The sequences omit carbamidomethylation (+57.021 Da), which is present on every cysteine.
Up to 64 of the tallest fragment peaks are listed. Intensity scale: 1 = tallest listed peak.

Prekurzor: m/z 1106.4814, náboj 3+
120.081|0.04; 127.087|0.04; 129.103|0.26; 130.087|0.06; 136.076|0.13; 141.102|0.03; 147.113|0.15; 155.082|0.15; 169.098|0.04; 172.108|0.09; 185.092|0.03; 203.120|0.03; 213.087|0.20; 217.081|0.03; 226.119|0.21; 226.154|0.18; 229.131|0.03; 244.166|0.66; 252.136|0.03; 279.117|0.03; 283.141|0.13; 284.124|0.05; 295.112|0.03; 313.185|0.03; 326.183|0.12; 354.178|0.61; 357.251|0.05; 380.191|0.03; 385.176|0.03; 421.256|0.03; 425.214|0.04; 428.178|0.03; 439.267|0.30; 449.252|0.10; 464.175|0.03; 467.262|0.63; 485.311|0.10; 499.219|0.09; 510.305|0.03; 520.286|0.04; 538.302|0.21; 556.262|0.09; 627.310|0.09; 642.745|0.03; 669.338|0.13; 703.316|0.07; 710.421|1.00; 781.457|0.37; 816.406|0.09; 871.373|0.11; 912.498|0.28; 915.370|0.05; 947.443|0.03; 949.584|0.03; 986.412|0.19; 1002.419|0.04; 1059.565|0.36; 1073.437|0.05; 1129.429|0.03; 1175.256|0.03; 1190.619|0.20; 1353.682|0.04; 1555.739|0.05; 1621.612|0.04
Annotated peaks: 147.113 -> y1, 244.166 -> y2, 357.251 -> y3, 485.311 -> y5, 710.421 -> y8, 781.457 -> y9, 912.498 -> y10, 1059.565 -> y11, 1190.619 -> y12, 1353.682 -> y13, 1555.739 -> y15, 169.098 -> b2, 284.124 -> b3, 385.176 -> b4, 499.219 -> b5, 627.310 -> b6, 871.373 -> b8, 986.412 -> b9, 1073.437 -> b10, 1129.429 -> b20++, 129.103 -> y1-H2O, 130.087 -> y1-NH3, 226.154 -> y2-H2O, 141.102 -> a2, 127.087 -> PG-CO internal, 155.082 -> PG internal, 185.092 -> PD-CO internal, 213.087 -> PD internal, 217.081 -> DT internal, 226.119 -> APG internal, 279.117 -> MF internal, 283.141 -> PGAG internal, 295.112 -> YM internal, 313.185 -> AGAI internal, 354.178 -> PGAGA internal, 428.178 -> PDTN internal, 467.262 -> PGAGAI internal, 120.081 -> imm. F, 136.076 -> imm. Y
Best candidate: APDTNKEDDSKDNDSESDYMFMAPGAGAIPK picked at isotope +1 (probable)
Intensity explained: 80% | Bond coverage: 19 of 30 | From protein: Insulin receptor substrate 4 (IRS4, O14654) | Taxon: Homo sapiens | Residues the ladder does not order: A1-P2, E7-D8, K11-E16, S17-D18, P24-A26, G27-A28

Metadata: Organism of origin: Homo sapiens. Protease: trypsin. Note that fragmentation was by HCD.